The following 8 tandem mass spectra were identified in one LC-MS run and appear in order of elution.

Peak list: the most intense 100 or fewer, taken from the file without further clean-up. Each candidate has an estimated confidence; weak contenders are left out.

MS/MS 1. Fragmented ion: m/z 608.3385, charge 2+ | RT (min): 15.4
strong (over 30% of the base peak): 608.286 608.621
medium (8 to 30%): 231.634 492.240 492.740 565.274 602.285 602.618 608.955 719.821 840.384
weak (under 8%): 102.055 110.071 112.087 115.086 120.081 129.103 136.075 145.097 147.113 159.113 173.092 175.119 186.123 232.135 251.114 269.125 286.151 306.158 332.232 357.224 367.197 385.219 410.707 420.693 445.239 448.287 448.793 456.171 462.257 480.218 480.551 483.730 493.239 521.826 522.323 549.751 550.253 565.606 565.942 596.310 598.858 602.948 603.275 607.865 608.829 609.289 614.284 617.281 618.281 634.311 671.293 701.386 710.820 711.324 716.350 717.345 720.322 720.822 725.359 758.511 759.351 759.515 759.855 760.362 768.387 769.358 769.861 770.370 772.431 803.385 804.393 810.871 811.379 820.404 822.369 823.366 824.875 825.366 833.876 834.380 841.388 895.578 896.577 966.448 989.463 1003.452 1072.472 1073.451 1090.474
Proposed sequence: TATAVAGPTGITR
Match confidence: very likely
Close rivals: nothing close
Precursor error: +0.4 ppm
Source protein: Aerotolerance regulator N-terminal domain-containing protein (Amuc_1165, B2URA5)
Peaks accounted for: 175.12 -> y1; 772.43 -> y8; 173.09 -> b2; 701.39 -> y7; 145.10 -> a2; 112.09 -> imm R-NH3
Probably co-isolated: ERVPNEDYSVGDRMR, charge 3, m/z 608.29; its peaks: 286.15 -> b2; 306.16 -> y2; 385.22 -> b3; 462.26 -> y3; 596.31 -> b5; 634.31 -> y5; 725.36 -> b6; 820.40 -> y7; 840.38 -> b7; 1003.45 -> b8; 1090.47 -> b9

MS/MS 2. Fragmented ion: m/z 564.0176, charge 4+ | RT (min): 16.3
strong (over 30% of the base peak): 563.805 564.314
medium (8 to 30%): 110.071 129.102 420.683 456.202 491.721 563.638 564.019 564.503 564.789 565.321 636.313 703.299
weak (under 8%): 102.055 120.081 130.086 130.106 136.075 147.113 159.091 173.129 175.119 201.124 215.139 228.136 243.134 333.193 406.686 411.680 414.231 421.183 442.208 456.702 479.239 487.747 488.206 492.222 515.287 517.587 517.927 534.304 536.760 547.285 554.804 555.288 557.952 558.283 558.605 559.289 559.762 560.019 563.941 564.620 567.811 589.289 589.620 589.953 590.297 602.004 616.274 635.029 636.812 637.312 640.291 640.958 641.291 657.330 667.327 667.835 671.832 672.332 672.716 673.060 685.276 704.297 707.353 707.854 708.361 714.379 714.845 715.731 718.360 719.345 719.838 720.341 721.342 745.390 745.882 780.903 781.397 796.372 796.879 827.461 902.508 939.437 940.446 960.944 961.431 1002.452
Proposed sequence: SREDAGSHAAPAEERMPQWK
Match confidence: near certain
Close rivals: nothing close
Precursor error: +0.9 ppm
Source protein: Uncharacterized protein (Amuc_0349, B2UMY2)
Peaks accounted for: 564.02 -> prec(4+); 110.07 -> imm H; 129.10 -> y1-H2O; 456.20 -> b9(2+); 420.68 -> b8(2+); 636.31 -> y10(2+); 491.72 -> b10(2+); 703.30 -> b7; 159.09 -> imm W; 147.11 -> y1; 487.75 -> y7(2+); 707.35 -> y12(2+); 488.21 -> b4; 636.81 -> y10(2+) M+1; 671.83 -> y11(2+); 479.24 -> y7-NH3(2+); 589.29 -> y16(3+); 492.22 -> b10(2+) M+1; 707.85 -> y12(2+) M+1; 641.29 -> b18(3+) M+1; 672.33 -> y11(2+) M+1; 640.96 -> b18(3+); 421.18 -> b8(2+) M+1; 130.09 -> y1-NH3; 589.62 -> y16(3+) M+1; 456.70 -> b9(2+) M+1; 559.76 -> prec-NH3(4+); 517.59 -> y13(3+); 102.06 -> imm E; 637.31 -> y10(2+) M+2; 704.30 -> b7 M+1; 333.19 -> y2; 411.68 -> b8-H2O(2+); 708.36 -> y12(2+) M+2; 589.95 -> y16(3+) M+2; 960.94 -> b18(2+); 640.29 -> b13(2+); 616.27 -> b6; 130.11 -> y1-H2O M+1

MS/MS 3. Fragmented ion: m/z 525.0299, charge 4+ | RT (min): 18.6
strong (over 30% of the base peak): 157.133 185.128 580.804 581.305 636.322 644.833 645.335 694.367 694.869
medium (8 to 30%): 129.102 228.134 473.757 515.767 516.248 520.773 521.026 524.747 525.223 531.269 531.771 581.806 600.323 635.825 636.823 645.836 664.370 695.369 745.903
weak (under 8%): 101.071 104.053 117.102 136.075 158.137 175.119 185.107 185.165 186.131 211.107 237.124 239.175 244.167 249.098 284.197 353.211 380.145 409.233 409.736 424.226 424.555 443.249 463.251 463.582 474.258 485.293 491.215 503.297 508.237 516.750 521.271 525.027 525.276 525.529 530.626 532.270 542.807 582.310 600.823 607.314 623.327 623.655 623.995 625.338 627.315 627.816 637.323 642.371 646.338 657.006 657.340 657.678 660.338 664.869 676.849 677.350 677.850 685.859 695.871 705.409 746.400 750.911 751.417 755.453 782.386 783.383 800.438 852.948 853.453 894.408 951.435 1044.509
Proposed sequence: KTYDVYKDDTLLNRQPK
Match confidence: very likely
Close rivals: nothing close
Precursor error: +0.1 ppm
Source protein: ErfK/YbiS/YcfS/YnhG family protein (Amuc_0820, B2UQB8)
Peaks accounted for: 129.10 -> y1-H2O; 600.32 -> y10(2+); 520.77 -> prec-NH3(4+); 664.37 -> y11(2+); 745.90 -> y12(2+); 521.03 -> prec-NH3(4+) M+1; 136.08 -> imm Y; 657.01 -> y16(3+); 852.95 -> y14(2+); 853.45 -> y14(2+) M+1; 746.40 -> y12(2+) M+1; 657.34 -> y16(3+) M+1; 664.87 -> y11(2+) M+1; 623.33 -> y15(3+); 525.28 -> prec(4+) M+1; 642.37 -> y5; 485.29 -> y8(2+); 600.82 -> y10(2+) M+1; 491.22 -> b4-NH3; 755.45 -> y6; 525.03 -> prec(4+); 542.81 -> y9(2+); 508.24 -> b4; 244.17 -> y2; 657.68 -> y16(3+) M+2; 101.07 -> imm Q; 525.53 -> prec(4+) M+2; 530.63 -> y13(3+); 625.34 -> y5-NH3; 443.25 -> y11(3+); 607.31 -> b5

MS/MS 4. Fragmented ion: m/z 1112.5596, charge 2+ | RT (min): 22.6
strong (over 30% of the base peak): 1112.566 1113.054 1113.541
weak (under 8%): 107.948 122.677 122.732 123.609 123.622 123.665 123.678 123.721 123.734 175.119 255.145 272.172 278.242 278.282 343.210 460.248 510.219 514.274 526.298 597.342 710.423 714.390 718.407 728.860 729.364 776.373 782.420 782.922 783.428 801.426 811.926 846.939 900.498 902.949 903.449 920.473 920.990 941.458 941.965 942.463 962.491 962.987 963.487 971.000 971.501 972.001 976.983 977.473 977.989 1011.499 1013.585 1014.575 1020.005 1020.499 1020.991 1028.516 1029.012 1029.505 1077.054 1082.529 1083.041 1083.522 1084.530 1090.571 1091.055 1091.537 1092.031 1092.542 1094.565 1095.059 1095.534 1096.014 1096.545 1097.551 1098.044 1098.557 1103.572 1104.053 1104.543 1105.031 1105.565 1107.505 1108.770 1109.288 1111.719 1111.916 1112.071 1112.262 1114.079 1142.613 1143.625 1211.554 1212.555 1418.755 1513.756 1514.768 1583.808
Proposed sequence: APDTFEQHRELVSSIGNAPR
Match confidence: near certain
Close rivals: nothing close
Precursor error: +0.6 ppm
Source protein: Beta-hexosaminidase Amuc_2136 (Amuc_2136, B2UPR7)
Peaks accounted for: 1112.57 -> prec(2+); 1104.05 -> prec-NH3(2+); 971.50 -> y17(2+) M+1; 971.00 -> y17(2+); 1029.01 -> y18(2+) M+1; 1028.52 -> y18(2+); 1103.57 -> prec-H2O(2+); 972.00 -> y17(2+) M+2; 1020.50 -> y18-NH3(2+) M+1; 1029.51 -> y18(2+) M+2; 1020.01 -> y18-NH3(2+); 782.42 -> y14(2+); 782.92 -> y14(2+) M+1; 272.17 -> y2; 941.97 -> b17(2+) M+1; 255.15 -> y2-NH3; 962.49 -> y17-NH3(2+); 1013.59 -> y10; 801.43 -> y8; 962.99 -> y17-NH3(2+) M+1; 718.41 -> y13(2+); 976.98 -> b18(2+); 1142.61 -> y11; 175.12 -> y1; 514.27 -> y5; 783.43 -> y14(2+) M+2; 1211.55 -> b10; 1143.63 -> y11 M+1; 941.46 -> b17(2+); 900.50 -> y9; 714.39 -> y7; 343.21 -> y3; 942.46 -> b17(2+) M+2; 920.47 -> y16(2+); 963.49 -> y17-NH3(2+) M+2; 1418.76 -> y13-NH3; 846.94 -> y15(2+); 1212.56 -> b10 M+1; 1077.05 -> y19(2+)

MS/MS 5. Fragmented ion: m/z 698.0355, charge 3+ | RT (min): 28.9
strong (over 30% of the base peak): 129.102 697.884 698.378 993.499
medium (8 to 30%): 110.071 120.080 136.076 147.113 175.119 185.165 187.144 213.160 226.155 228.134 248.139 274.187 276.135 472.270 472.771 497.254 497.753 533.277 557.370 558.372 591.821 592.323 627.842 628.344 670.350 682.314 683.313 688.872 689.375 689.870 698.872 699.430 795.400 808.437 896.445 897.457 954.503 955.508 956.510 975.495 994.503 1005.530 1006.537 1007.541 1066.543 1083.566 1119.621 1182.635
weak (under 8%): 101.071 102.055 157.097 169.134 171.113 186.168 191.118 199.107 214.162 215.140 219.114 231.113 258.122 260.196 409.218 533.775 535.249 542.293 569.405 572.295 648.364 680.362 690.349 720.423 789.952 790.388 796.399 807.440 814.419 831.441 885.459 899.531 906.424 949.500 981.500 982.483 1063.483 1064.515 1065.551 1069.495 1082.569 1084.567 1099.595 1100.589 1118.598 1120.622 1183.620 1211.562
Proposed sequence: TLKLLSDQEAPTLGTDAYR
Match confidence: near certain
Close rivals: nothing close
Precursor error: -0.1 ppm
Source protein: beta-N-acetylhexosaminidase (Amuc_2019, B2UP58)
Peaks accounted for: 993.50 -> y9; 682.31 -> y6; 136.08 -> imm Y; 994.50 -> y9 M+1; 795.40 -> y7; 497.25 -> y9(2+); 896.45 -> y8; 187.14 -> a2; 497.75 -> y9(2+) M+1; 175.12 -> y1; 975.50 -> y9-H2O; 683.31 -> y6 M+1; 101.07 -> imm Q; 102.06 -> imm E; 796.40 -> y7 M+1; 409.22 -> y3; 1099.60 -> b10; 215.14 -> b2; 569.41 -> b5; 899.53 -> b8; 1082.57 -> b10-NH3; 1100.59 -> b10 M+1

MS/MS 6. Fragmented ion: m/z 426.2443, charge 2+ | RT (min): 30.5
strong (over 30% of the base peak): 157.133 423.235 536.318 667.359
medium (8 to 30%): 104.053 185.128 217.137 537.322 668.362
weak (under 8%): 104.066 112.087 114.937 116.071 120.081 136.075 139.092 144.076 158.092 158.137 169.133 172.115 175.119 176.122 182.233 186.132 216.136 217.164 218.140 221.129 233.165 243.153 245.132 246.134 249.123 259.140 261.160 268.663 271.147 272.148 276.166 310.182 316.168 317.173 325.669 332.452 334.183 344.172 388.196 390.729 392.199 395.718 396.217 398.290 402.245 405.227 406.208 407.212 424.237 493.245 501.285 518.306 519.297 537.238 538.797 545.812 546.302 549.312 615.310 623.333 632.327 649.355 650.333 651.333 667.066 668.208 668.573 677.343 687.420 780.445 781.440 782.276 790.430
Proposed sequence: ALMIFTR
Match confidence: near certain
Close rivals: nothing close
Precursor error: +0.6 ppm
Source protein: Type II secretion system protein (Amuc_1584, B2ULL7)
Peaks accounted for: 667.36 -> y5; 536.32 -> y4; 157.13 -> a2; 423.24 -> y3; 185.13 -> b2; 668.36 -> y5 M+1; 217.14 -> internal LM-CO; 104.05 -> imm M; 537.32 -> y4 M+1; 175.12 -> y1; 245.13 -> internal LM; 406.21 -> y3-NH3; 316.17 -> b3; 424.24 -> y3 M+1; 259.14 -> y2-NH3; 276.17 -> y2; 780.45 -> y6; 158.14 -> a2 M+1; 650.33 -> y5-NH3; 249.12 -> internal FT; 186.13 -> b2 M+1; 334.18 -> y5(2+); 158.09 -> y1-NH3; 519.30 -> y4-NH3; 120.08 -> imm F; 649.36 -> y5-H2O; 392.20 -> internal MIF; 218.14 -> internal LM-CO M+1; 268.66 -> y4(2+); 221.13 -> internal FT-CO; 261.16 -> internal IF; 518.31 -> y4-H2O; 233.17 -> internal IF-CO; 407.21 -> y3-NH3 M+1; 325.67 -> y5-NH3(2+); 405.23 -> y3-H2O; 493.25 -> internal MIFT; 112.09 -> imm R-NH3; 317.17 -> b3 M+1; 651.33 -> y5-NH3 M+1; 390.73 -> y6(2+); 176.12 -> y1 M+1; 246.13 -> internal LM M+1

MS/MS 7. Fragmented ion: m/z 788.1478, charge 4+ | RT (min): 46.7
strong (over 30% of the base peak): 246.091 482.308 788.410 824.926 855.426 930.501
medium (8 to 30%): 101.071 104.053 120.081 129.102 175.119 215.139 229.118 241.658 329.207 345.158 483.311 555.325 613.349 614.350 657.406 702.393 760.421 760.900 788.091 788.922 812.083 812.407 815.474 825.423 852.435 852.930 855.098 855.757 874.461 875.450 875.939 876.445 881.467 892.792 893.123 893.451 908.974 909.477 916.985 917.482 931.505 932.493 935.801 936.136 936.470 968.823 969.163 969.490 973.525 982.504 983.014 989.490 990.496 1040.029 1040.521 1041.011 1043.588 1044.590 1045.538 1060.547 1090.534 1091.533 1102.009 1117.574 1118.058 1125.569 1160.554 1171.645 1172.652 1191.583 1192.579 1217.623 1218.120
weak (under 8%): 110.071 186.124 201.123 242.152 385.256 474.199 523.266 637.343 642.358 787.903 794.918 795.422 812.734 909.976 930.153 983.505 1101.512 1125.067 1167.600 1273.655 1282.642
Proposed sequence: MNVEIETVDASERFLAALDGESDPEKKR
Match confidence: very likely
Close rivals: nothing close
Precursor error: +8.7 ppm
Source protein: GMP synthase (glutamine-hydrolyzing) (Amuc_0738, B2UQ39)
Peaks accounted for: 246.09 -> b2; 855.43 -> y23(3+) M+1; 893.12 -> y24(3+) M+1; 936.14 -> y25(3+) M+1; 855.10 -> y23(3+); 120.08 -> imm F; 104.05 -> imm M; 893.45 -> y24(3+) M+2; 936.47 -> y25(3+) M+2; 657.41 -> y5; 855.76 -> y23(3+) M+2; 935.80 -> y25(3+); 175.12 -> y1; 892.79 -> y24(3+); 969.16 -> y26(3+) M+1; 812.08 -> y22(3+); 345.16 -> b3; 1218.12 -> y22(2+) M+1; 969.49 -> y26(3+) M+2; 1117.57 -> y20(2+); 1160.55 -> y10; 329.21 -> y5(2+); 968.82 -> y26(3+); 1045.54 -> y9; 1217.62 -> y22(2+); 1273.66 -> y11; 474.20 -> b4; 523.27 -> y9(2+)
Probably co-isolated: RLGIDFLDLQTTDNFMPPLR, charge 3, m/z 788.08; its peaks: 385.26 -> y3; 482.31 -> y4; 555.33 -> b5; 613.35 -> y5; 702.39 -> b6; 760.42 -> y6; 815.47 -> b7; 874.46 -> y7; 930.50 -> b8; 989.49 -> y8; 1043.59 -> b9; 1090.53 -> y9; 1171.65 -> b10; 1191.58 -> y10

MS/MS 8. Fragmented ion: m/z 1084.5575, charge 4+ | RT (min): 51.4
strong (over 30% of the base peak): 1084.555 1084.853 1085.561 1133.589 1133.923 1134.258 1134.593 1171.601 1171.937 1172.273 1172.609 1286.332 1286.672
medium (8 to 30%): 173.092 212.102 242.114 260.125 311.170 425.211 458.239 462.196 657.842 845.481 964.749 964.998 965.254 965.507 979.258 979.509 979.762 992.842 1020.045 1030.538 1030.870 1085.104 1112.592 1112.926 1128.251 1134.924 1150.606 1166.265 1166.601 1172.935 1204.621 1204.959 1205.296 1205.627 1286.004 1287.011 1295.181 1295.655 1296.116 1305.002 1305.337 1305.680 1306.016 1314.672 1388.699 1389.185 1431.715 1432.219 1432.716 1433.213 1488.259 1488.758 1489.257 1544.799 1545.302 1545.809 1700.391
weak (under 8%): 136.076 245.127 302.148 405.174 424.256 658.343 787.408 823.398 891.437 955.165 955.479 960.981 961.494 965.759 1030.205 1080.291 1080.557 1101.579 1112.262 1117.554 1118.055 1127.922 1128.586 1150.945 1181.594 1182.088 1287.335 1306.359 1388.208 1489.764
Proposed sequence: TASYGPFVNPNVLLSSVNLQNAKTQEELQSLLERAM(ox)NSR
Match confidence: very likely
Close rivals: nothing close
Precursor error: +1.0 ppm
Source protein: Uncharacterized protein (Amuc_1599, B2ULN2)
Peaks accounted for: 1133.92 -> y30(3+) M+1; 1134.26 -> y30(3+) M+2; 1084.56 -> prec(4+); 1085.56 -> y19-CH4SO(2+); 1171.94 -> y31(3+) M+1; 1172.27 -> y31(3+) M+2; 1134.59 -> y30(3+) M+3; 1133.59 -> y30(3+); 1286.33 -> y34(3+) M+1; 1286.67 -> y34(3+) M+2; 1172.61 -> y31(3+) M+3; 1171.60 -> y31(3+); 1305.68 -> y35(3+) M+2; 1305.34 -> y35(3+) M+1; 1432.22 -> y25(2+) M+1; 1432.72 -> y25(2+) M+2; 1205.30 -> y32(3+) M+2; 1287.01 -> y34(3+) M+3; 1488.76 -> y26(2+) M+1; 1431.72 -> y25(2+); 1545.30 -> y27(2+) M+1; 1030.87 -> y27(3+) M+2; 1204.96 -> y32(3+) M+1; 1306.02 -> y35(3+) M+3; 1286.00 -> y34(3+); 1388.70 -> y24(2+) M+1; 1030.54 -> y27(3+) M+1; 1545.81 -> y27(2+) M+2; 1295.18 -> y22(2+); 1488.26 -> y26(2+); 1205.63 -> y32(3+) M+3; 260.13 -> b3; 1489.26 -> y26(2+) M+2; 1433.21 -> y25(2+) M+3; 462.20 -> b5-H2O; 173.09 -> b2; 1204.62 -> y32(3+); 1544.80 -> y27(2+); 458.24 -> internal PFVN; 1305.00 -> y35(3+); 311.17 -> internal VNP; 425.21 -> internal VNPN; 242.11 -> b3-H2O; 245.13 -> y2-NH3; 1388.21 -> y24(2+); 405.17 -> b4-H2O; 1080.29 -> prec-NH3(4+); 1181.59 -> y20(2+); 1030.21 -> y27(3+); 1182.09 -> y20(2+) M+1; 960.98 -> y16(2+); 424.26 -> internal PNVL; 302.15 -> internal GPF; 823.40 -> b8; 1489.76 -> y26(2+) M+3; 136.08 -> imm Y; 1118.06 -> y19(2+) M+1; 1117.55 -> y19(2+)

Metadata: Source organism: Akkermansia muciniphila ATCC BAA-835. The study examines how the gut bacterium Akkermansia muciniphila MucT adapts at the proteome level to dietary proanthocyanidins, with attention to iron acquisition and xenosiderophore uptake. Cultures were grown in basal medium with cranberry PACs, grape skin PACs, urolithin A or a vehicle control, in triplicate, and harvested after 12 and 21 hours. Sample conditions: strain: MucT (ATCC BAA-835); material: cells; medium: basal medium; treatment: vehicle control; time: 21 h. Cleavage enzyme: trypsin. Data were collected with HCD fragmentation on Orbitrap Exploris 480.